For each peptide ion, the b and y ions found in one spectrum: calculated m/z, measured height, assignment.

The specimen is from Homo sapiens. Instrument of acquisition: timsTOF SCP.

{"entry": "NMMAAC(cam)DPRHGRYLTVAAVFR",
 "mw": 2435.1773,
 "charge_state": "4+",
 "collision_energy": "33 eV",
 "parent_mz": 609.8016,
 "mz": [246.091,322.187,377.131,421.256,448.168,492.293,563.330,626.862,662.398,679.236,695.391,763.446,821.968,879.482,959.497,1030.534,1039.594],
 "intensity": [74,66,76,44,94,66,100,71,70,79,69,58,71,100,42,50,78],
 "assignment": ["b2","y2","b3","y3","b4","y4","y5","y11^2+","y6","b6","y12^2+","y7","y14^2+","y15^2+","y16^2+","y18^2+","y9"]}

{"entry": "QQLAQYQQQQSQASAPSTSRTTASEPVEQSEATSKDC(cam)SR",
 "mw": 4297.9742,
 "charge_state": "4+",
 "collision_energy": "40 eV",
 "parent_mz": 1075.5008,
 "mz": [257.124,370.208,422.182,427.195,441.246,634.780,665.304,732.367,924.420,991.442],
 "intensity": [69,46,48,54,74,87,100,32,80,79],
 "assignment": ["b2","b3","y3","y7^2+","b4","y11^2+","y5","b6","y8","y18^2+"]}

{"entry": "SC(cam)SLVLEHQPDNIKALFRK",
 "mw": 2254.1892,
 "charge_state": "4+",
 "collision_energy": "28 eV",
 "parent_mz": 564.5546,
 "mz": [248.070,303.214,335.102,381.753,438.295,448.186,450.282,495.316,547.254,563.366,576.279,601.356,634.404,733.915,762.498,789.381,798.436,854.978,904.513,989.625,1201.705],
 "intensity": [86,59,31,69,37,35,49,8,38,49,7,42,100,78,99,21,54,26,85,31,9],
 "assignment": ["b2","y2","b3","y6^2+","y7^2+","b4","y3","y8^2+","b5","y4","b10^2+","y10^2+","y5","y12^2+","y6","b7","y13^2+","y14^2+","y15^2+","y8","y10"]}

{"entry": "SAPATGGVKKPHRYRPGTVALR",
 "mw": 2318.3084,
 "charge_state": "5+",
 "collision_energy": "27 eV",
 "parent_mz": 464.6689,
 "mz": [288.203,359.240,385.214,458.309,516.801,616.378,663.381,711.907,713.430,775.955,1016.564],
 "intensity": [16,40,44,35,100,40,29,45,39,55,40],
 "assignment": ["y2","y3","b9^2+","y4","y9^2+","y6","y11^2+","y12^2+","y7","y13^2+","b20^2+"]}

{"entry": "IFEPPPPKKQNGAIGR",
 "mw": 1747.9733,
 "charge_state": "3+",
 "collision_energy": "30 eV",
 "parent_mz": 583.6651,
 "mz": [261.160,390.202,416.262,422.243,473.283,486.291,487.255,534.817,583.344,584.308,587.326,631.870,680.396,715.385,744.918,818.452,843.480,971.574,1068.627,1262.733],
 "intensity": [63,21,45,59,31,67,35,69,62,20,41,81,100,29,48,36,19,34,5,34],
 "assignment": ["b2","b3","y4","y8^2+","y5","y9^2+","b4","y10^2+","y11^2+","b5","y6","y12^2+","y13^2+","y7","y14^2+","y15^2+","y8","y9","y10","y12"]}

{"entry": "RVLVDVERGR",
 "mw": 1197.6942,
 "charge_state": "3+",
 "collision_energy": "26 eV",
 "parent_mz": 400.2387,
 "mz": [232.140,256.177,308.680,366.193,369.261,388.242,415.728,468.329,472.270,484.288,517.284,521.804,583.356,616.353,682.425,731.379,830.448],
 "intensity": [29,25,100,47,76,18,35,52,66,27,12,30,52,16,62,24,36],
 "assignment": ["y2","b2","y5^2+","y6^2+","b3","y3","y7^2+","b4","y8^2+","b8^2+","y4","y9^2+","b5","y5","b6","y6","y7"]}

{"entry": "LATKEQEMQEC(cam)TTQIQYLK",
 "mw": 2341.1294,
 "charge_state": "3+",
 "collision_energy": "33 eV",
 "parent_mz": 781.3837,
 "mz": [260.197,414.271,423.260,447.258,466.231,497.782,530.261,543.314,551.319,577.797,594.782,642.319,664.403,671.372,674.797,706.348,725.321,771.868,775.845,792.461,800.415,839.874,893.509,896.416,931.455,960.445,994.557,1041.977,1059.514,1079.511,1098.519,1154.587,1283.630],
 "intensity": [43,35,100,47,29,32,75,25,48,58,35,43,39,26,11,59,34,15,27,52,60,39,40,27,17,39,19,9,24,16,22,17,6],
 "assignment": ["y2","b4","y3","y7^2+","b8^2+","y8^2+","b9^2+","b5","y4","y9^2+","b10^2+","y10^2+","y5","b6","b11^2+","y11^2+","b12^2+","y12^2+","b13^2+","y6","b7","b14^2+","y7","b15^2+","b8","b16^2+","y8","b17^2+","b9","y17^2+","b18^2+","y9","y10"]}

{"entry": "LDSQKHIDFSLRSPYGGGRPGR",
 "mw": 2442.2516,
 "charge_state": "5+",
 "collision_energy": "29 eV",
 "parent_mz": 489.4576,
 "mz": [329.193,410.215,458.741,502.257,542.316,599.337,680.366,709.363,753.900,811.413,812.926,867.955,916.475,1003.507],
 "intensity": [62,62,71,100,39,54,55,75,56,43,52,55,53,66],
 "assignment": ["y3","y8^2+","y9^2+","y10^2+","y5","y6","y13^2+","b6","y14^2+","y15^2+","b14^2+","y16^2+","y9","y10"]}

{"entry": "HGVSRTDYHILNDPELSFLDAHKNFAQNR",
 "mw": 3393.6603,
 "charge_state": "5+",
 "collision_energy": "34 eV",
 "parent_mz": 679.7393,
 "mz": [289.162,294.156,377.186,417.220,439.236,458.717,527.247,537.289,583.789,600.797,635.326,640.331,697.352,730.873,749.369,753.364,754.866,774.389,803.392,830.931,877.464,916.427,943.979,1014.523,1053.486],
 "intensity": [78,100,76,56,68,47,97,79,64,57,49,92,52,16,54,37,69,25,58,40,33,8,37,34,7],
 "assignment": ["y2","b3","b7^2+","y3","y7^2+","b8^2+","b9^2+","b5","b10^2+","y10^2+","y5","b11^2+","b12^2+","y12^2+","y6","b7","b13^2+","y13^2+","b14^2+","y14^2+","y7","b8","y16^2+","y8","b9"]}

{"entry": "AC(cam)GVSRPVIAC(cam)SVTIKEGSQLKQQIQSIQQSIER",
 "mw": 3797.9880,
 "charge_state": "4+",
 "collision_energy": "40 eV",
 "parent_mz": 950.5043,
 "mz": [304.162,316.153,470.755,475.197,504.278,506.274,544.788,586.289,629.805,631.298,632.336,729.389,760.395,827.419,943.485,960.511,986.035,1088.569],
 "intensity": [48,100,57,70,24,80,76,57,89,39,9,22,57,78,65,67,44,22],
 "assignment": ["y2","b6^2+","b9^2+","b5","y4","b10^2+","y9^2+","b11^2+","b12^2+","b6","y5","y12^2+","y6","b8","b18^2+","y8","y17^2+","y9"]}

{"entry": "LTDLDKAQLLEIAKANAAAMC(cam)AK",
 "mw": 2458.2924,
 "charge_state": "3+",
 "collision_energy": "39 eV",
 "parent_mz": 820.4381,
 "mz": [330.166,378.181,443.237,443.250,509.221,518.257,553.776,556.322,558.277,580.258,610.318,620.843,651.295,674.839,677.385,686.372,722.332,731.381,757.409,836.375,869.491,885.468,907.412,998.552,1035.507,1240.678],
 "intensity": [48,71,10,53,24,89,47,32,66,56,60,73,9,57,46,100,46,61,42,27,22,62,34,33,48,62],
 "assignment": ["b3","y3","b8^2+","b4","y4","y10^2+","y11^2+","b10^2+","b5","y5","y12^2+","b11^2+","y6","y13^2+","b12^2+","b6","y7","y14^2+","b7","y8","b16^2+","b8","y9","b9","y10","b11"]}

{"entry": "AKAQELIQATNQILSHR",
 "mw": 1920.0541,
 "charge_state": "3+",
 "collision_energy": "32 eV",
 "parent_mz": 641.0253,
 "mz": [200.139,271.176,399.210,399.235,434.243,441.756,484.767,512.294,520.286,527.798,528.278,584.315,584.820,625.378,640.857,641.362,648.849,697.399,705.391,753.437,754.446,761.933,825.950,861.468,867.480,882.504,968.527,1039.564,1168.632],
 "intensity": [48,36,30,33,50,45,16,66,48,27,39,32,26,26,37,100,50,28,36,18,24,24,44,41,42,18,35,16,19],
 "assignment": ["b2","b3","y3","b4","y7^2+","b8^2+","y8^2+","y4","y9^2+","b10^2+","b5","y10^2+","b11^2+","y5","y11^2+","b6","b12^2+","y12^2+","b13^2+","y6","b7","b14^2+","y14^2+","y15^2+","y7","b8","y8","y9","b11"]}

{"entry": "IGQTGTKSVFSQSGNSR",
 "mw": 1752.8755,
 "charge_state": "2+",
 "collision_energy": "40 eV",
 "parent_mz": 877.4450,
 "mz": [299.171,376.194,433.215,457.241,520.247,648.306,686.383,735.338,773.415,872.484,882.406,981.475,1068.507],
 "intensity": [55,41,81,100,32,38,67,57,19,57,91,42,84],
 "assignment": ["b3","y3","y4","b5","y5","y6","b7","y7","b8","b9","y8","y9","y10"]}

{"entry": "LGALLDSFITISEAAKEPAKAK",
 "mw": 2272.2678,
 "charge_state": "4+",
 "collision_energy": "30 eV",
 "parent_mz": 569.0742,
 "mz": [355.234,514.335,565.314,583.345,643.377,672.380,728.922,930.529],
 "intensity": [60,18,100,34,36,77,34,41],
 "assignment": ["b4","y5","y11^2+","b6","y6","y13^2+","y14^2+","b9"]}